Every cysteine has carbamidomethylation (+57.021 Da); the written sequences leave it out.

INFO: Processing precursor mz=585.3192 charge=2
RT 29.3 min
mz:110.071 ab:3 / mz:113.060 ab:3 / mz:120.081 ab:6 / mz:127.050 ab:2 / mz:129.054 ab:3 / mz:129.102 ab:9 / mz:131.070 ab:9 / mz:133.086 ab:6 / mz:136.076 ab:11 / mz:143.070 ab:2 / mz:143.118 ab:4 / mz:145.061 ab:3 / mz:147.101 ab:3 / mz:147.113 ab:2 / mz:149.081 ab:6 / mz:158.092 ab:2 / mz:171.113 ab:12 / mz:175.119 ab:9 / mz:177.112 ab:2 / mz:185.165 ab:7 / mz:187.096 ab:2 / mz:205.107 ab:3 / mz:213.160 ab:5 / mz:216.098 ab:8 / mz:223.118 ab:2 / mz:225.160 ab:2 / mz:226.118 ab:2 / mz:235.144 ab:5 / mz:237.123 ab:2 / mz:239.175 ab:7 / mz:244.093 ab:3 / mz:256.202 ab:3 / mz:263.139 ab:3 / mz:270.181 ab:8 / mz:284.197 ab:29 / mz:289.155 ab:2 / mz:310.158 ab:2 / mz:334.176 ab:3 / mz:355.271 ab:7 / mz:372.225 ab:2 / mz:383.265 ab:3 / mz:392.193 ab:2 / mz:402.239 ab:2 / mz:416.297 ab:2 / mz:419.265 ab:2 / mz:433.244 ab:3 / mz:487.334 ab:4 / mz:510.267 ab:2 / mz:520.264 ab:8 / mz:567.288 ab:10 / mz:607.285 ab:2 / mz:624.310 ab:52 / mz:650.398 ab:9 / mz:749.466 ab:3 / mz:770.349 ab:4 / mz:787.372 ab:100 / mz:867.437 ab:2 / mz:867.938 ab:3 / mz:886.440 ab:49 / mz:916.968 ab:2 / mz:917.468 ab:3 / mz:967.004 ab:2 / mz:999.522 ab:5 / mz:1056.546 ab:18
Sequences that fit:
* IGIVYGGTSFR, 99%
Modifications: none
Cleavages seen: 8 of 10
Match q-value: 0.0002
Protein match: ATP-dependent RNA helicase vasa (vas, P09052)
Species: Drosophila melanogaster
Order not shown by the fragments: T8-F10
Fragment ions: 120.08 = immonium F | 136.08 = immonium Y | 143.12 = a2 | 158.09 = y1-17 | 171.11 = b2 | 175.12 = y1 | 185.17 = IV-28 internal | 213.16 = IV internal | 216.10 = GGT internal | 235.14 = VY-28 internal | 256.20 = a3 | 263.14 = VY internal | 270.18 = GIV internal | 284.20 = b3 | 355.27 = a4 | 383.27 = b4 | 392.19 = y3-17 | 433.24 = GIVY internal | 510.27 = y4 | 520.26 = y10-17^2 | 567.29 = y5 | 607.29 = y6-17 | 624.31 = y6 | 770.35 = y7-17 | 787.37 = y7 | 886.44 = y8 | 999.52 = y9 | 1056.55 = y10

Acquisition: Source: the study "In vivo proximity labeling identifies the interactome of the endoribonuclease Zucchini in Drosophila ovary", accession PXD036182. The sample derives from Drosophila melanogaster. Conditions of this sample: material: ovary; extract: streptavidin-enriched biotinylated peptides. The proteins had been digested by trypsin. How were the spectra acquired? On Orbitrap Eclipse, using HCD.